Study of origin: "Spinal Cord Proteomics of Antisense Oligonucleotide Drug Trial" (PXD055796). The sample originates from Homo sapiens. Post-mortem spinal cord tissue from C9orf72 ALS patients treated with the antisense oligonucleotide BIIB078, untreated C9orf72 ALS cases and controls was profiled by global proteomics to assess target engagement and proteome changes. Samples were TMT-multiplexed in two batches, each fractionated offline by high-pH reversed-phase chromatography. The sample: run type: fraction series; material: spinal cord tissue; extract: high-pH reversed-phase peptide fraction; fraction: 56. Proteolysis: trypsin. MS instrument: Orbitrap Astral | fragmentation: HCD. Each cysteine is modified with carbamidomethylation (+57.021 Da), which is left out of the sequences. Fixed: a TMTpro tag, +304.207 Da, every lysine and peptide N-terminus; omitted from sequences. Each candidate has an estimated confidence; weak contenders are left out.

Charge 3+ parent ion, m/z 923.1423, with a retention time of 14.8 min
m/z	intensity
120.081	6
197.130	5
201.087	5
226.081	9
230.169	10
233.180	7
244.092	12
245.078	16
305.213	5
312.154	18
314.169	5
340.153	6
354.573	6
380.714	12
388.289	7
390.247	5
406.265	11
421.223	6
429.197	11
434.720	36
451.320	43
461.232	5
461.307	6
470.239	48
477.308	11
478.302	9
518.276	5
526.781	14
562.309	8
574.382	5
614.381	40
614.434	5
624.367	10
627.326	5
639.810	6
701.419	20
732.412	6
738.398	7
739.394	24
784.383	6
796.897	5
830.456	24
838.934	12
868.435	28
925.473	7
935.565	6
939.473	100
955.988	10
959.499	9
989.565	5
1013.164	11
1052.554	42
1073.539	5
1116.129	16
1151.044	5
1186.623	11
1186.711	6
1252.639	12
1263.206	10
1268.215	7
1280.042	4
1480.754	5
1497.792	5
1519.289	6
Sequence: TAFDEAIAELDTLNEESYK 99%
PTMs: only the fixed ones
Formula: C110[13C]14H193N23[15N]4O43
Monoisotopic mass: 2766.4097 Da
Backbone bonds with an ion: 15 of 18
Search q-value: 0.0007
Species: Homo sapiens
Measured neutral mass: 2766.405 Da
Residues the ladder does not order: A2-F3, A8-E9, L10-D11
Ion assignments:
120.081	6	imm. F
197.130	5	?
201.087	5	int EA
226.081	9	int NE-H2O
230.169	10	?
233.180	7	?
244.092	12	int NE
245.078	16	int DE
305.213	5	whole tag
312.154	18	?
314.169	5	int EAI
340.153	6	?
354.573	6	?
380.714	12	?
388.289	7	?
390.247	5	?
406.265	11	b1
421.223	6	?
429.197	11	int DEAI
434.720	36	?
451.320	43	y1
461.232	5	?
461.307	6	?
470.239	48	?
477.308	11	?
478.302	9	?
518.276	5	?
526.781	14	?
562.309	8	?
574.382	5	?
614.381	40	y2
614.434	5	?
624.367	10	b3
627.326	5	?
639.810	6	?
701.419	20	y3
732.412	6	?
738.398	7	?
739.394	24	b4
784.383	6	?
796.897	5	?
830.456	24	y4
838.934	12	?
868.435	28	b5
925.473	7	?
935.565	6	?
939.473	100	b6
955.988	10	?
959.499	9	y5
989.565	5	?
1013.164	11	?
1052.554	42	b7
1073.539	5	y6
1116.129	16	?
1151.044	5	?
1186.623	11	y7
1186.711	6	?
1252.639	12	b9
1263.206	10	?
1268.215	7	?
1280.042	4	?
1480.754	5	b11
1497.792	5	y10-H2O
1519.289	6	?